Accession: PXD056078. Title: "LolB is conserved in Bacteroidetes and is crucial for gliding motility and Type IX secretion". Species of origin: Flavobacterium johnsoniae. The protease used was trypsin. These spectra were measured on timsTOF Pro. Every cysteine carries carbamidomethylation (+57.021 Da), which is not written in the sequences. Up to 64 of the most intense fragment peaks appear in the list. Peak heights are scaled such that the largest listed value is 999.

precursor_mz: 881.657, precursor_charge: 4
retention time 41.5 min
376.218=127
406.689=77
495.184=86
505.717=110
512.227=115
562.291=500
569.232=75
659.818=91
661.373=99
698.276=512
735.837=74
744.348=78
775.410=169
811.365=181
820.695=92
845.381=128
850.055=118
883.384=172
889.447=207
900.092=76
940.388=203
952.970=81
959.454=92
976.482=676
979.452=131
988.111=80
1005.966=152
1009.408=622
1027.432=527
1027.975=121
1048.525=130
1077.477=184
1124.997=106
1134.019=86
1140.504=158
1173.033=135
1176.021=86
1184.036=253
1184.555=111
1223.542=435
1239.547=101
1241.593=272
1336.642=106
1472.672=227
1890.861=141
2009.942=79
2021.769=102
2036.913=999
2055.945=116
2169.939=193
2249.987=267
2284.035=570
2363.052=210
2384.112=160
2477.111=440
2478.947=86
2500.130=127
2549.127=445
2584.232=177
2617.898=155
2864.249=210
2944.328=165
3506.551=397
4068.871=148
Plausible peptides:
1. HNSTEEIESITLDPDHAFPDNNASNNVWTAGK - 99%
Mods: none
Molecular formula: C150H223N43O56
Calculated monoisotopic mass: 3522.5924 Da
Protein match: Aminopeptidase N-like protein peptidase family M1 (Fjoh_3437, A5FEB2)
Measured neutral mass: 3522.599 Da
Residues whose order the peaks leave open: H1-E5, T11-L12, D15-F18, P19-D20, T29-K32
Ion assignments:
376.218=127 y4
406.689=77 unknown
495.184=86 unknown
505.717=110 unknown
512.227=115 unknown
562.291=500 y5
569.232=75 b5
659.818=91 unknown
661.373=99 y6
698.276=512 b6
735.837=74 y14-NH3++
744.348=78 y14++
775.410=169 y7
811.365=181 b7
820.695=92 unknown
845.381=128 unknown
850.055=118 b23+++
883.384=172 unknown
889.447=207 y8
900.092=76 unknown
940.388=203 b8
952.970=81 unknown
959.454=92 y9-NH3
976.482=676 y9
979.452=131 y18++
988.111=80 b27+++
1005.966=152 unknown
1009.408=622 b9-H2O
1027.432=527 b9
1027.975=121 y19++
1048.525=130 unknown
1077.477=184 unknown
1124.997=106 b20++
1134.019=86 unknown
1140.504=158 b10
1173.033=135 b21-H2O++
1176.021=86 unknown
1184.036=253 y22-NH3++
1184.555=111 unknown
1223.542=435 b11-H2O
1239.547=101 unknown
1241.593=272 unknown
1336.642=106 b12-H2O
1472.672=227 b27-H2O++
1890.861=141 unknown
2009.942=79 unknown
2021.769=102 unknown
2036.913=999 b18
2055.945=116 unknown
2169.939=193 y20
2249.987=267 unknown
2284.035=570 unknown
2363.052=210 b21
2384.112=160 y22
2477.111=440 b22
2478.947=86 unknown
2500.130=127 unknown
2549.127=445 unknown
2584.232=177 y24
2617.898=155 unknown
2864.249=210 unknown
2944.328=165 b27-H2O
3506.551=397 unknown
4068.871=148 unknown